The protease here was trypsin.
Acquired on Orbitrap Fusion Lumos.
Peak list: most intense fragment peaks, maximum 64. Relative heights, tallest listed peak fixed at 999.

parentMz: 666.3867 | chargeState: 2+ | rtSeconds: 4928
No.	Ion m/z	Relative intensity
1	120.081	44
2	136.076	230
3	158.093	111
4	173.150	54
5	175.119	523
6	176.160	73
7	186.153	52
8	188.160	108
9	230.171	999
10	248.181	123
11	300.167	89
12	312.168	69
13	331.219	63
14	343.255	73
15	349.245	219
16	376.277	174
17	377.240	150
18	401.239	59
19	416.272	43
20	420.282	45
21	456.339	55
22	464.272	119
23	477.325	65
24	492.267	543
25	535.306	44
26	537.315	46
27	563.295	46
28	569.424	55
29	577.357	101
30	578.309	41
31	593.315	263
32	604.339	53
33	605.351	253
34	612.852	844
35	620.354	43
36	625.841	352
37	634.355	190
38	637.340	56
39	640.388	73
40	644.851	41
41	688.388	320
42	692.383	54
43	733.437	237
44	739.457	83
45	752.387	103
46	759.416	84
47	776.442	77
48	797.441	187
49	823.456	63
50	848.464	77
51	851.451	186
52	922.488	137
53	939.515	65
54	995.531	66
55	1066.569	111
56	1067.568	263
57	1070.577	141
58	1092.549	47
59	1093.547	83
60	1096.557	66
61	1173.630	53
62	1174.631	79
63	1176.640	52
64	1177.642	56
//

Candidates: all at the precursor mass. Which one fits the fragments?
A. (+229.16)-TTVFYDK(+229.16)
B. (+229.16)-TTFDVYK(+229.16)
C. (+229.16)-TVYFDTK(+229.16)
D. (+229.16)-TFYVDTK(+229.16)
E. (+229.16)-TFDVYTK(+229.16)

(E)
b and y ions matched in the spectrum: 2 for A, 2 for B, 3 for C, 3 for D and 7 for E.

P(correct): 99%
Peak assignments:
Imm-F	120.081
Imm-Y	136.076
tag ion	230.171
b1	331.219
y1	376.277
y2	477.325
b3	593.315
y3	640.388
b4	692.383
y4	739.457